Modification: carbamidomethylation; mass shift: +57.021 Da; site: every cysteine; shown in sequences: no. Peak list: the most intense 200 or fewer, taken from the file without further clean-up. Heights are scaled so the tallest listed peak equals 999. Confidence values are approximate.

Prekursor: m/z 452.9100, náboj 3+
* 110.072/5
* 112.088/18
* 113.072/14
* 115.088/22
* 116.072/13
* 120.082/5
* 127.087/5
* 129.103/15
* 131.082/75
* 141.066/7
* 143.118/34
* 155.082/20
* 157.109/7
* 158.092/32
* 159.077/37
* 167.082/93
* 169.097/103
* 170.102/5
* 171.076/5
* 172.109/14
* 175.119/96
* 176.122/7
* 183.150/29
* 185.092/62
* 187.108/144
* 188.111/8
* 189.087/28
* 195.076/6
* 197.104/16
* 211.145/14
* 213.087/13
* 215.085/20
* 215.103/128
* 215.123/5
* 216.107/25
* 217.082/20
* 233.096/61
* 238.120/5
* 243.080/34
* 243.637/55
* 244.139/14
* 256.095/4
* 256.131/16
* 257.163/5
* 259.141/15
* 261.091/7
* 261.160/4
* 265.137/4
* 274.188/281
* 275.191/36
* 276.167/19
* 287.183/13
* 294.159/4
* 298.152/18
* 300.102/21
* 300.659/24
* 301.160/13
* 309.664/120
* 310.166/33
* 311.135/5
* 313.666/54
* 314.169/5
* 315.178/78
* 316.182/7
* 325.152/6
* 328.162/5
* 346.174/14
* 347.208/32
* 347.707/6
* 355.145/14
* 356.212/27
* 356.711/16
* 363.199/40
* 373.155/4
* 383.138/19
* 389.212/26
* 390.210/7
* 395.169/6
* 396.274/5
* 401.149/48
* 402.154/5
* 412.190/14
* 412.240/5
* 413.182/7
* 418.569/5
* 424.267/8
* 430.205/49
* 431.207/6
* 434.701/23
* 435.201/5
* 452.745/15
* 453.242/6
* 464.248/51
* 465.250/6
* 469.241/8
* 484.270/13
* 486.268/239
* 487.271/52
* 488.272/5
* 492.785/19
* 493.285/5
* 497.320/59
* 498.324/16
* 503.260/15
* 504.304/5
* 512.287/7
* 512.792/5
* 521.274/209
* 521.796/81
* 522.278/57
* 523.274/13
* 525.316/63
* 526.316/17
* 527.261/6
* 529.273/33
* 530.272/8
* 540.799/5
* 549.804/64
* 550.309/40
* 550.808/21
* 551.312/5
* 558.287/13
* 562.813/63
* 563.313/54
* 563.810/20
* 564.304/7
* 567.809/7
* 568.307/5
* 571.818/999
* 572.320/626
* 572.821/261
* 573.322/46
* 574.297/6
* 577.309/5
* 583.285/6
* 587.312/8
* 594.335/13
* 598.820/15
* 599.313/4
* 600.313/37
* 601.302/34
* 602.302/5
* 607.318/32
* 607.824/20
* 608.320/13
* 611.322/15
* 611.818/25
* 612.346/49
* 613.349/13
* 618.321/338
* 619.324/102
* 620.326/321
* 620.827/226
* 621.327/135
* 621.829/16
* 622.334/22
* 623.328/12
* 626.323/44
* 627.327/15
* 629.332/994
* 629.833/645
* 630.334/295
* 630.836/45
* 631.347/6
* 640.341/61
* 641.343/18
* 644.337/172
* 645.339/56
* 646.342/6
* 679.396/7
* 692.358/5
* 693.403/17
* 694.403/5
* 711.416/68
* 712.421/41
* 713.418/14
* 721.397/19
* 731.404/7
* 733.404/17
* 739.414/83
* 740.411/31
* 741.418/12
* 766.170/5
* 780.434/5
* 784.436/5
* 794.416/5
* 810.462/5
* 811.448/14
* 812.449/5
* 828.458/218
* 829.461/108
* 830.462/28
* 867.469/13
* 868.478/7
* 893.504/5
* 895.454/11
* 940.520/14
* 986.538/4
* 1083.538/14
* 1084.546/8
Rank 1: VDTGRPLPGTSTR - 60% or VDTGRPIPGTSTR - 25%
I/L variants: identical fragment masses.
Fragment assignments, taking the likeliest candidate:
  112.088 imm(R-17)
  127.087 int(PG-28)
  131.082 int(TG-28)
  141.066 int(TG-18)
  155.082 int(PG)
  157.109 y1-18
  158.092 y1-17
  159.077 int(TG)
  171.076 int(TS-18)
  175.119 y1
  176.122 y1 isotope
  183.150 int(PL-28)
  187.108 a2
  188.111 a2 isotope
  189.087 int(TS)
  211.145 int(PL)
  215.103 b2
  216.107 b2 isotope
  217.082 int(DT)
  238.120 int(PGT-18)
  256.131 int(PGT)
  259.141 y2-17
  265.137 b5^2+
  276.167 y2
  300.659 y6-18^2+
  301.160 y6-18^2+ isotope
  309.664 y6^2+
  310.166 y6^2+ isotope
  313.666 b6^2+
  314.169 b6^2+ isotope
  315.178 int(TGR)
  316.182 int(TGR) isotope
  346.174 y3-17
  363.199 y3
  424.267 int(GRPL)
  430.205 int(DTGR)
  431.207 int(DTGR) isotope
  464.248 y4
  465.250 y4 isotope
  484.270 y9-17^2+
  492.785 y9^2+
  493.285 y9^2+ isotope
  503.260 y5-18
  512.287 y10-18^2+
  512.792 y10-18^2+ isotope
  521.274 y5
  522.278 y5 isotope
  529.273 b5
  530.272 b5 isotope
  562.813 y11-18^2+
  563.313 y11-18^2+ isotope
  563.810 y11-18^2+ 2nd isotope
  571.818 y11^2+
  572.320 y11^2+ isotope
  572.821 y11^2+ 2nd isotope
  573.322 y11^2+ 3rd isotope
  600.313 y6-18
  618.321 y6
  619.324 y6 isotope
  620.326 y12-18^2+
  620.827 y12-18^2+ isotope
  621.327 y12-18^2+ 2nd isotope
  621.829 y12-18^2+ 3rd isotope
  626.323 b6
  627.327 b6 isotope
  629.332 y12^2+
  629.833 y12^2+ isotope
  630.334 y12^2+ 2nd isotope
  630.836 y12^2+ 3rd isotope
  711.416 a7
  712.421 a7 isotope
  713.418 a7 2nd isotope
  721.397 b7-18
  731.404 y7
  739.414 b7
  740.411 b7 isotope
  741.418 b7 2nd isotope
  828.458 y8
  829.461 y8 isotope
  830.462 y8 2nd isotope

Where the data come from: The origin of the sample is Homo sapiens. Fragmentation = HCD.